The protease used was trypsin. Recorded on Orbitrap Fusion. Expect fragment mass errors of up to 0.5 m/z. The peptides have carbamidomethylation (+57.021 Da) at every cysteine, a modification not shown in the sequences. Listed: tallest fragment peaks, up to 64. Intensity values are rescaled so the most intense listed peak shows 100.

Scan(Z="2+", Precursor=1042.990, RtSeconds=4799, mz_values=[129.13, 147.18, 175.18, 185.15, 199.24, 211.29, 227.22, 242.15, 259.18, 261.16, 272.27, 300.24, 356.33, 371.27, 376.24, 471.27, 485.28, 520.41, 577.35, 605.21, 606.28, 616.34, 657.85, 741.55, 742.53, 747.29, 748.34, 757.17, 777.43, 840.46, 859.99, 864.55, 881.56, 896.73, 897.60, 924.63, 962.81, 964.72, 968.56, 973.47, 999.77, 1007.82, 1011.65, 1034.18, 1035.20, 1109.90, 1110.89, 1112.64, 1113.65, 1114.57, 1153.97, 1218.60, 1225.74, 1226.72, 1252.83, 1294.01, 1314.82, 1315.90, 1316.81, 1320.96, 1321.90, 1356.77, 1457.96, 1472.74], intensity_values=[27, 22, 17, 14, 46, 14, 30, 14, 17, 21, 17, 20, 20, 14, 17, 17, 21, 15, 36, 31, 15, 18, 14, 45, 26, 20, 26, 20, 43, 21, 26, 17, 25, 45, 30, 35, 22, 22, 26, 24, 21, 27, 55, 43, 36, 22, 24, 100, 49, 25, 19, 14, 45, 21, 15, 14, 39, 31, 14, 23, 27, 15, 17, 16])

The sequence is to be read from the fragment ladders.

Given a precursor m/z of 1042.990 and a charge of 2+, the neutral mass equals 2083.965 Da.

y series, read from the C-terminus, starting from water plus a proton (19.018):
y1 147.18: +128.16 = K/Q
y2 261.16: +113.98 = N
y3 376.24: +115.08 = D
y5 577.35: +201.11 = a mass that would fit N + S
y7 777.43: +200.08 = a mass that would fit A + E, or L/I + S, or T + V
y8 924.63: +147.20 = F
y9 1011.65: +87.02 = S
y10 1112.64: +100.99 = T
y11 1225.74: +113.10 = L/I
y12 1356.77: +131.03 = M
Interval from the last y ion to the full peptide (MH+): 728.20 = a stretch of undetermined residues

b series, read from the N-terminus, beginning at a proton (1.007):
b2 227.22: +226.21 = a mass that would fit E + P, or L/I + L/I
b3 356.33: +129.11 = E
b4 485.28: +128.95 = E
b? 973.47: +488.19 = a stretch of undetermined residues

From b 485.28, y 1356.77 and the neutral mass: 243.93 = a mass that would fit D + E, or F + P, or L/I + M, or M(+15.99) + P

Together the steps give <gap 226.21>EE<gap 243.93>MLTSF<gap 200.08><gap 201.11>DN(K/Q), with each open stretch written as its mass. Any L could be I.

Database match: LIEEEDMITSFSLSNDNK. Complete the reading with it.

The gap of 226.21 is LI, calculated 226.168.
The gap of 243.93 is ED, calculated 244.070.
The gap of 200.08 is SL, calculated 200.116.
The gap of 201.11 is SN, calculated 201.075.
The whole peptide comes to 2083.962 Da, against 2083.965 measured.

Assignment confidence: high, 99%
Fragment ions: y1 +K (147.18), y2 +N (261.16), y3 +D (376.24), y5 +SN (577.35), y7 +SL (777.43), y8 +F (924.63), y9 +S (1011.65), y10 +T (1112.64), y11 +I (1225.74), y12 +M (1356.77), b2 +LI (227.22), b3 +E (356.33), b4 +E (485.28), b8 (973.47), y1-H2O (129.13), a2 (199.24), precursor-H2O^2 (1034.18), y10 13C (1113.65), y11 13C (1226.72)